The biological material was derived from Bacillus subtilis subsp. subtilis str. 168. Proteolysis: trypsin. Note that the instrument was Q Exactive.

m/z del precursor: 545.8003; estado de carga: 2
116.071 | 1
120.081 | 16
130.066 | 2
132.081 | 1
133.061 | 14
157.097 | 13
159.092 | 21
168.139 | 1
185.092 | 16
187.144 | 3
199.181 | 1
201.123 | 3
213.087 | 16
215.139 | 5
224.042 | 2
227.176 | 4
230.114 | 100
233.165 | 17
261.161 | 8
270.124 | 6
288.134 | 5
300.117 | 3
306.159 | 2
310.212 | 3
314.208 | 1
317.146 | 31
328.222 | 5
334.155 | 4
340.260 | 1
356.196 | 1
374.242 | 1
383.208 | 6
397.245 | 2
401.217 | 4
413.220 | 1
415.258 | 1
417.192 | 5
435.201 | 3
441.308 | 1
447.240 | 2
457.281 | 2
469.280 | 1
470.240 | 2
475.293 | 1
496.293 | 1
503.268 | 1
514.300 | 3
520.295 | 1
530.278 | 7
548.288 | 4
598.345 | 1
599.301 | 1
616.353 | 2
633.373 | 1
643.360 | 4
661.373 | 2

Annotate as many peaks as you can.
133.061 y1 +N; 230.114 y2 +P; 317.146 y3 +S; 261.161 b2 +LF; 447.240 b3 +W; 548.288 b4 +T; 661.373 b5 +L; 213.087 y2-NH3; 300.117 y3-NH3; 530.278 b4-H2O; 643.360 b5-H2O; 233.165 a2; 520.295 a4; 633.373 a5; 157.097 internal-SP-CO; 185.092 internal-SP; 187.144 internal-TL-CO; 199.181 internal-LL-CO; 201.123 internal-LS; 215.139 internal-TL; 227.176 internal-LL; 270.124 internal-WT-H2O; 288.134 internal-WT; 306.159 internal-FW-CO; 310.212 internal-TLL-H2O; 314.208 internal-LLS; 328.222 internal-TLL; 334.155 internal-FW; 383.208 internal-WTL-H2O; 401.217 internal-WTL; 415.258 internal-TLLS; 417.192 internal-FWT-H2O; 435.201 internal-FWT; 514.300 internal-WTLL; 120.081 imm. F; 159.092 imm. W

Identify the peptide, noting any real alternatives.
1. LFWTLLSPN: 0.99

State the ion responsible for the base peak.
m/z 230.114: y2, the last 2 residues (PN), charge 1+.

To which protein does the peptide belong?
Superoxide dismutase [Mn] (sodA, P54375), residues 84 to 92.

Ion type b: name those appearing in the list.
b2, b3, b4 and b5.